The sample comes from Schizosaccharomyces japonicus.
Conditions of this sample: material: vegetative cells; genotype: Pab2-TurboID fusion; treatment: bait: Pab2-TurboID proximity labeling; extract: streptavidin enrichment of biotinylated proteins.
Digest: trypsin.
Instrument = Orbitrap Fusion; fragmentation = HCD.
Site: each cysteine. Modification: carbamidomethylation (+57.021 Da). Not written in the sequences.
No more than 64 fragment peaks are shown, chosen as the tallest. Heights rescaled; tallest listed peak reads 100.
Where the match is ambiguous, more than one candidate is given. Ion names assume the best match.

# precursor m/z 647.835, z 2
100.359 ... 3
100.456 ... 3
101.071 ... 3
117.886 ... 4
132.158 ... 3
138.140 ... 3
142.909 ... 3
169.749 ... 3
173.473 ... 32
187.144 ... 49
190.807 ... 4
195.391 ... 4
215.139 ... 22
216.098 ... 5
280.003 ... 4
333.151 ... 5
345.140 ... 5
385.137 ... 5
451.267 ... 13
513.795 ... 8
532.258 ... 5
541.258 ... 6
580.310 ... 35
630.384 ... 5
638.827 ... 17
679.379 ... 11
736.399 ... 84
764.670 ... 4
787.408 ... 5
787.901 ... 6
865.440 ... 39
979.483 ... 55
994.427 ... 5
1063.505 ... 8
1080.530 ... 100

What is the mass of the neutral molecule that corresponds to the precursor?
By the relation M = (m/z − 1.00728) × 2, M is 1293.655 Da.

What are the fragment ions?
187.144: a2 | 215.139: b2 | 216.098: TN internal | 345.140: TNE internal | 451.267: y3 | 532.258: y9-17^2 | 541.258: b5-18 | 580.310: y4 | 638.827: parent-18^2 | 679.379: y5 | 736.399: y6 | 865.440: y7 | 979.483: y8 | 1063.505: y9-17 | 1080.530: y9

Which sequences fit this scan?
TLTNEGVEYLR (confidence 99%)

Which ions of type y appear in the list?
y3, y4, y5, y6, y7, y8 and y9.

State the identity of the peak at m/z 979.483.
At m/z 979.483: y8, corresponding to the last 8 residues (NEGVEYLR), charge 1+.